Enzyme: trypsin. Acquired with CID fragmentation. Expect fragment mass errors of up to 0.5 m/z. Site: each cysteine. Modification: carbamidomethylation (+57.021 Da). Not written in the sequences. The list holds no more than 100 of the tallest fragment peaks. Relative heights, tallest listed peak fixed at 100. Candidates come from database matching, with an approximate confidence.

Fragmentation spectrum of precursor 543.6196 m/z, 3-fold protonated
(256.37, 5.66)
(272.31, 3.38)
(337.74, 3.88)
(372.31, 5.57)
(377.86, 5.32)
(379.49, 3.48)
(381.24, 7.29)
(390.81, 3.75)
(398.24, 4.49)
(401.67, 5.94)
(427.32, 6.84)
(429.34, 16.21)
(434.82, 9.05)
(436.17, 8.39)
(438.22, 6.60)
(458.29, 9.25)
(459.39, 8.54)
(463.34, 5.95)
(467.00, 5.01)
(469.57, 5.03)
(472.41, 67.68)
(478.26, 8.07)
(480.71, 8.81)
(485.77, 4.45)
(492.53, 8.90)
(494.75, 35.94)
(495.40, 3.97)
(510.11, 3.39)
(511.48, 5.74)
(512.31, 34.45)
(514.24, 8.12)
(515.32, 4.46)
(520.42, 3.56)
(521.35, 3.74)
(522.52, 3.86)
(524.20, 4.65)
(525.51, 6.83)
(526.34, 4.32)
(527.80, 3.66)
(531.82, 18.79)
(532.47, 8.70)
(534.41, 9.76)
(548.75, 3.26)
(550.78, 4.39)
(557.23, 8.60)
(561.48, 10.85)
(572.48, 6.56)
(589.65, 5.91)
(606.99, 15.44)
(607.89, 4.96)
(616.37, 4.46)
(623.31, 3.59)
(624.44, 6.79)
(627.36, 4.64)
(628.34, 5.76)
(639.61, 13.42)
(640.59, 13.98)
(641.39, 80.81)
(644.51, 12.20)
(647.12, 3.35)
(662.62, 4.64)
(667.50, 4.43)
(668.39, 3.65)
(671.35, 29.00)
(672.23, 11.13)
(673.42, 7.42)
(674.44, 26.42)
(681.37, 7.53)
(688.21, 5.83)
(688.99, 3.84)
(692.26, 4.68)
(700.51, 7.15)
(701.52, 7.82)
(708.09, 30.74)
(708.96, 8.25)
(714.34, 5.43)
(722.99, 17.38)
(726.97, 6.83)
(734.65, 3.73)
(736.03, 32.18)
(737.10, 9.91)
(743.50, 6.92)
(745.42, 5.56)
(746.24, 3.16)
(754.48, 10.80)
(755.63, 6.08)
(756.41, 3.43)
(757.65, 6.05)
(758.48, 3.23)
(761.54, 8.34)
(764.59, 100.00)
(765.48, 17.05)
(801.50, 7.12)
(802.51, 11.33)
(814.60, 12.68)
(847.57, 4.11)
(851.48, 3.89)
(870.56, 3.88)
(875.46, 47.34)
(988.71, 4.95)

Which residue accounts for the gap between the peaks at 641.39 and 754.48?
The residue matching the gap of 113.09 is leucine or isoleucine (L/I), residue mass 113.08.

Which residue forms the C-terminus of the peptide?
R, that is, arginine.

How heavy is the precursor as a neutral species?
The value is 1627.837 Da, the product of (m/z − 1.00728) and 3.

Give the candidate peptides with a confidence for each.
1. HIFYLSNIENNVR[Label:13C(6)15N(4)] - high, 99%

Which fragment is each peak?
641.39 y5+
875.46 b7+
494.75 b8++
512.31 y4+
674.44 b5+
722.99 b12++
429.34 b7-H2O++
561.48 b4+
754.48 y6+
434.82 y7++
761.54 b6+
478.26 y8++
755.63 y6+ M+1